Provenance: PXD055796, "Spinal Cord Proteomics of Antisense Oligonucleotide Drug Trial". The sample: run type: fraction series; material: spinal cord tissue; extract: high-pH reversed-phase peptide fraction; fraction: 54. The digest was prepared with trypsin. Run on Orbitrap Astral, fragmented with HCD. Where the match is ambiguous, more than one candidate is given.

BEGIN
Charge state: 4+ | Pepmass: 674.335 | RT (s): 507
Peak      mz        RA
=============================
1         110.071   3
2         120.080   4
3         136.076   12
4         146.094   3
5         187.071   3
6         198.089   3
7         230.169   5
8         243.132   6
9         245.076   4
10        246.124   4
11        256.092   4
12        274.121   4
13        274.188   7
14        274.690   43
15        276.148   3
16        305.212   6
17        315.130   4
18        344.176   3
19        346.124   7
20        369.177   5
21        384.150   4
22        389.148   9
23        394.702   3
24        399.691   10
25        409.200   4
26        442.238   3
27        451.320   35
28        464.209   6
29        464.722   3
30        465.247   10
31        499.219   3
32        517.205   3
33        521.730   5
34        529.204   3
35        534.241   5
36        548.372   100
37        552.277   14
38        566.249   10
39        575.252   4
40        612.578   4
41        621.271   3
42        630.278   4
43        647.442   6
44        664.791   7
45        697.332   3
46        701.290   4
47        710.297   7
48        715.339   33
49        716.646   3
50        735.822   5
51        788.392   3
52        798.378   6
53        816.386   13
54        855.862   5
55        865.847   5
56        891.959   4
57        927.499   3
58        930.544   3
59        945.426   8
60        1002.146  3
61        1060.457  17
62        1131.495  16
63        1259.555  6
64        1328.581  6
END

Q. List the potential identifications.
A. [TMTpro]-C[Carbamidomethyl]SYTEDAQC[Carbamidomethyl]IDGTIEVPK[TMTpro]
Confidence: very strong

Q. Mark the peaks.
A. 136.076 [imm. Y], 187.071 [internal-DA], 243.132 [internal-IE], 245.076 [internal-ED], 274.121 [internal-C[Carbamidomethyl]I], 274.690 [y2 2+], 305.212 [cleaved tag], 315.130 [internal-DAQ], 346.124 [internal-TED], 389.148 [internal-C[Carbamidomethyl]ID], 451.320 [y1], 465.247 [b1], 517.205 [internal-QC[Carbamidomethyl]ID], 548.372 [y2], 552.277 [b2], 647.442 [y3], 697.332 [b3-H2O], 715.339 [b3], 788.392 [a4], 798.378 [b4-H2O], 816.386 [b4], 945.426 [b5], 1060.457 [b6], 1131.495 [b7], 1259.555 [b8]

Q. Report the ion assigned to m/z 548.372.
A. m/z 548.372 is identified as y2, representing the last 2 residues (PK), charge 1+.